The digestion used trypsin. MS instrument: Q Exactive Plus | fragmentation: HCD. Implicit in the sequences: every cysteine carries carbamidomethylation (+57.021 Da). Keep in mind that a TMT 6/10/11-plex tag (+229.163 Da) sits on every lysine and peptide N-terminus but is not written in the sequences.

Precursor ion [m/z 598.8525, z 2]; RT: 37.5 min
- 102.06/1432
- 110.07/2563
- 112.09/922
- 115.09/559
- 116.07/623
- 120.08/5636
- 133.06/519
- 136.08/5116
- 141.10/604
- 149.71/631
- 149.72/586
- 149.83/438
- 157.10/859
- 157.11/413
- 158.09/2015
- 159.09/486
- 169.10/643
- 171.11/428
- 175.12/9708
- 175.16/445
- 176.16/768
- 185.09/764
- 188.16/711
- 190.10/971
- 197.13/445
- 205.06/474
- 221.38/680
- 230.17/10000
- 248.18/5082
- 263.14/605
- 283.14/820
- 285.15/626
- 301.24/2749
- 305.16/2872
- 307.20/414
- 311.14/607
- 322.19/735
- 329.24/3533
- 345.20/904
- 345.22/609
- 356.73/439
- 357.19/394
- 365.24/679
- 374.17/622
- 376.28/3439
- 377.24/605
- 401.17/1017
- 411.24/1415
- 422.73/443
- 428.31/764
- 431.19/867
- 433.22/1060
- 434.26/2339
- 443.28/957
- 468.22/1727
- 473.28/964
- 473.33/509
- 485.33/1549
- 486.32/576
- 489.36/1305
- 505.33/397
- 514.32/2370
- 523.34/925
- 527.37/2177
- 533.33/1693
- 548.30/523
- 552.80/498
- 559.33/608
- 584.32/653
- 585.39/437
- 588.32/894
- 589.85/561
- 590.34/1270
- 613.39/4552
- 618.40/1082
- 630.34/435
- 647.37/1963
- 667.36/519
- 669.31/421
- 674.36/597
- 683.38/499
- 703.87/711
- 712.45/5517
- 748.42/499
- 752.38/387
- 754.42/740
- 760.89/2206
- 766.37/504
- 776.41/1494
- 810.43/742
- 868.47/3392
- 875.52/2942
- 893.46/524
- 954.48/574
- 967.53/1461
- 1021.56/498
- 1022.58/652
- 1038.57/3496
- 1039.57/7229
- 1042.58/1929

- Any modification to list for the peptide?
  Modifications to report: none.

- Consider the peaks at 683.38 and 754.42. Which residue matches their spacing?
  Peak-to-peak difference 71.04; matches alanine (A), residue mass 71.04.

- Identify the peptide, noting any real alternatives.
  {"VNAVVYFR": 0.99}

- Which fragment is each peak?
  230.17 -> whole tag, 175.12 -> y1, 120.08 -> Imm-F, 712.45 -> b5, 136.08 -> Imm-Y, 613.39 -> b4, 329.24 -> b1, 868.47 -> y7, 875.52 -> b6, 305.16 -> y2-NH3, 301.24 -> a1, 514.32 -> b3, 158.09 -> y1-NH3, 468.22 -> y3-NH3, 590.34 -> precursor-NH3++, 443.28 -> b2, 112.09 -> Imm-R-NH3, 754.42 -> y6, 322.19 -> y2, 584.32 -> y4, 285.15 -> int(NAV), 486.32 -> a3, 589.85 -> precursor-H2O++, 683.38 -> y5, 585.39 -> a4, 157.11 -> y1-H2O

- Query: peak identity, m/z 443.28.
  The signal at m/z 443.28 corresponds to b2, namely the first 2 residues (VN), charge 1+.

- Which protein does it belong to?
  Slipin family protein (DQK91_04150, A0A6P1ZNI5), residues 83 to 90.

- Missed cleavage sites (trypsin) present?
  No.

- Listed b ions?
  b1, b2, b3, b4, b5 and b6.